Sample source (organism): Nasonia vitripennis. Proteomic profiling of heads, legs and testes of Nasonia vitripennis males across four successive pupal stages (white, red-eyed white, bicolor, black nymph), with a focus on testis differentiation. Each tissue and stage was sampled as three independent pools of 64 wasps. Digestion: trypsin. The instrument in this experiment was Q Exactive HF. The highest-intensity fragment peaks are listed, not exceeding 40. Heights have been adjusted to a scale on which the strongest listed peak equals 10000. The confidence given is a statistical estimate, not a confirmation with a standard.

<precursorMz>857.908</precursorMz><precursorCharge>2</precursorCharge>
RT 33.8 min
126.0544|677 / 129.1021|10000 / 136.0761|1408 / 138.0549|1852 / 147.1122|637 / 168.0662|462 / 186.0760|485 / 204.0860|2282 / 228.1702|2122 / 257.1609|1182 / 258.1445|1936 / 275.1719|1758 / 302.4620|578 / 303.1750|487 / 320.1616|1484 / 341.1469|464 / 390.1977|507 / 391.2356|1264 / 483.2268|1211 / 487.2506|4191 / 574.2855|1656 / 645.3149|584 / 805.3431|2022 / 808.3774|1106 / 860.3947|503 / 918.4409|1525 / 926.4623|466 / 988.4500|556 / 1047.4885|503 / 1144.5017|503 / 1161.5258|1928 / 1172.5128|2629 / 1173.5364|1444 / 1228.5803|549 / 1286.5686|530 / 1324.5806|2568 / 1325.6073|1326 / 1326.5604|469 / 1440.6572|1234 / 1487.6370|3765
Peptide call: VKYYNELC(cam)ASPDQK (confidence 0.99)
Modified residues: carbamidomethylation on C8 | Elemental formula: C75H115N19O25S | Calculated mass: 1713.8032 Da | Organism: Nasonia vitripennis | Residues whose order the peaks leave open: none
Assigned peaks:
126.0544|677 <?> / 129.1021|10000 <y1-H2O> / 136.0761|1408 <immonium Y> / 138.0549|1852 <?> / 147.1122|637 <y1> / 168.0662|462 <?> / 186.0760|485 <?> / 204.0860|2282 <?> / 228.1702|2122 <b2> / 257.1609|1182 <y2-H2O> / 258.1445|1936 <y2-NH3> / 275.1719|1758 <y2> / 302.4620|578 <?> / 303.1750|487 <?> / 320.1616|1484 <?> / 341.1469|464 <internal-PDQ> / 390.1977|507 <y3> / 391.2356|1264 <b3> / 483.2268|1211 <?> / 487.2506|4191 <y4> / 574.2855|1656 <y5> / 645.3149|584 <y6> / 805.3431|2022 <y7> / 808.3774|1106 <y13 2+> / 860.3947|503 <?> / 918.4409|1525 <y8> / 926.4623|466 <?> / 988.4500|556 <?> / 1047.4885|503 <y9> / 1144.5017|503 <y10-NH3> / 1161.5258|1928 <y10> / 1172.5128|2629 <?> / 1173.5364|1444 <?> / 1228.5803|549 <b10> / 1286.5686|530 <?> / 1324.5806|2568 <y11> / 1325.6073|1326 <b11> / 1326.5604|469 <?> / 1440.6572|1234 <b12> / 1487.6370|3765 <y12>